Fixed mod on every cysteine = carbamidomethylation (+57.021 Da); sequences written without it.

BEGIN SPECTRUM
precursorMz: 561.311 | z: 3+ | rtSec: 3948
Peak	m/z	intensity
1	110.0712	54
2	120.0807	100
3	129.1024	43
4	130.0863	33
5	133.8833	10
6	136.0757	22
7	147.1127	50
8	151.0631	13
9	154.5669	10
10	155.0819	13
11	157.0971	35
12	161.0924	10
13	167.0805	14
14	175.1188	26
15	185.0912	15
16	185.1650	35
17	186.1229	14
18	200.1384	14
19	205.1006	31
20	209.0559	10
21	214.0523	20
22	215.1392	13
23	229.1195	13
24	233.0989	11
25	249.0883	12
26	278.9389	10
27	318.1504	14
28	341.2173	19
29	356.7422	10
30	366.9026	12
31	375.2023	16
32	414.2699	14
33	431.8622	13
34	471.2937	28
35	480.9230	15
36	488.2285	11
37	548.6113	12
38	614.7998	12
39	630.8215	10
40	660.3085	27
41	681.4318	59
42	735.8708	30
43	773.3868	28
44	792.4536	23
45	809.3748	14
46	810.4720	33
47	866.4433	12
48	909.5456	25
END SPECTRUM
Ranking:
- M[+15.9949]GLVDQLVEPLGPGIK [leaning, 70%]
- M[+15.9949]GLVDQLVEPLGPGLK [doubtful, 30%]
Leucine and isoleucine cannot be told apart here.
Neutral mass: 1680.911 Da
Marked peaks under the best match: 147.11: y1 | 414.27: y4 | 471.29: y5 | 681.43: y7 | 341.22: y7 2+ | 810.47: y8 | 909.55: y9 | 318.15: b3 | 660.31: b6 | 773.39: b7 | 129.10: y1-H2O | 130.09: y1-NH3 | 792.45: y8-H2O

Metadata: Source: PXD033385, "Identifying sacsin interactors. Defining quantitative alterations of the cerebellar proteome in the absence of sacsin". The study's record names Homo sapiens and Mus musculus. Recorded for this sample: strain: C57BL/6; material: cerebellum; genotype: wild type; extract: whole tissue lysate (8 M urea); method: Orbitrap Exploris 480. Protein digestion was performed with trypsin. Peptides were fragmented with HCD.